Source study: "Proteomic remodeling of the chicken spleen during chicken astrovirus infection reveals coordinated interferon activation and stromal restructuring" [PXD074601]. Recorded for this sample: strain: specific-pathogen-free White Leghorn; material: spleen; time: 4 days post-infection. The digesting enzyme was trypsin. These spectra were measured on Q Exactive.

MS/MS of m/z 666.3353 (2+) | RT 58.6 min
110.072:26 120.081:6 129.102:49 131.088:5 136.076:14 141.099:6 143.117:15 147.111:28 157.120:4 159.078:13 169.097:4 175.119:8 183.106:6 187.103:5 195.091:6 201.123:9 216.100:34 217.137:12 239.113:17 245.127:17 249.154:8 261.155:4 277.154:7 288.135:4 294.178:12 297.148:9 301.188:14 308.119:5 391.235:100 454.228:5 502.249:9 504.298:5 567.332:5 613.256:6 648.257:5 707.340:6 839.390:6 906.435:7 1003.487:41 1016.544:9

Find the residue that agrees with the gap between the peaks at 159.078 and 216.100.
A gap of 57.022 fits glycine (G), residue mass 57.021.

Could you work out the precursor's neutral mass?
1330.656 Da; that is (m/z − 1.00728) times 2.

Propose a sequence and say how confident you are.
SAGIPAQSNDMLK
Assignment confidence: secure, 99%
Also possible: none in contention

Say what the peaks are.
129.102 [y1-H2O], 147.111 [y1], 159.078 [b2], 169.097 [internal PA], 216.100 [b3], 391.235 [y3], 502.249 [y9^2+], 613.256 [internal PAQSND], 707.340 [y6], 906.435 [y8], 1003.487 [y9]

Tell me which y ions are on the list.
y1, y3, y6, y8 and y9.

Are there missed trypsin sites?
None were missed.